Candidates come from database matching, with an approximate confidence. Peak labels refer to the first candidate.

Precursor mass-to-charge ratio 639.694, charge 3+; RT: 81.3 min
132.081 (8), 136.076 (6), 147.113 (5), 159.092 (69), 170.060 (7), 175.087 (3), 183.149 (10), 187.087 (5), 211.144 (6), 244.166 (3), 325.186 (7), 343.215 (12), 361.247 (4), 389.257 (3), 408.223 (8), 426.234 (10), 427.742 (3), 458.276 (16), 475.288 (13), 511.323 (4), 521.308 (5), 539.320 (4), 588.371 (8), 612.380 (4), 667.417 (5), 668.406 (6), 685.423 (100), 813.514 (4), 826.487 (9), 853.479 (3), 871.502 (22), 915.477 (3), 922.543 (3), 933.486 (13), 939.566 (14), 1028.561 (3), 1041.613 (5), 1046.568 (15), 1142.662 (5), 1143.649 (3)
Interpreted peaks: 147.113 y1; 361.247 y3; 475.288 y4; 588.371 y5; 685.423 y6; 343.215 y6++; 871.502 y7; 1041.613 y9; 521.308 y9++; 1142.662 y10; 389.257 b3; 933.486 b8; 1046.568 b9; 667.417 y6-H2O; 427.742 y7-NH3++; 915.477 b8-H2O; 1028.561 b9-H2O; 183.149 PI-CO internal; 211.144 PI internal; 325.186 PIN internal; 426.234 PINT internal; 539.320 PINTL internal; 159.092 W immonium
Sequence: KFIC(cam)P(ox)LTGLWPINTLK (70%)

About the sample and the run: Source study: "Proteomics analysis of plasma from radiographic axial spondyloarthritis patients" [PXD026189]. The sample was obtained from Homo sapiens. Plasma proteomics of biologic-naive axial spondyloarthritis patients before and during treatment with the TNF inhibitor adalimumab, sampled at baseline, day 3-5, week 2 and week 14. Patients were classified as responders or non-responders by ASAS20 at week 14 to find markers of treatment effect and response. Experimental condition: material: depleted plasma; treatment: adalimumab; clinical group: axial spondyloarthritis, non-responder. Enzyme used for proteolysis: trypsin. MS/MS acquired on Q Exactive HF.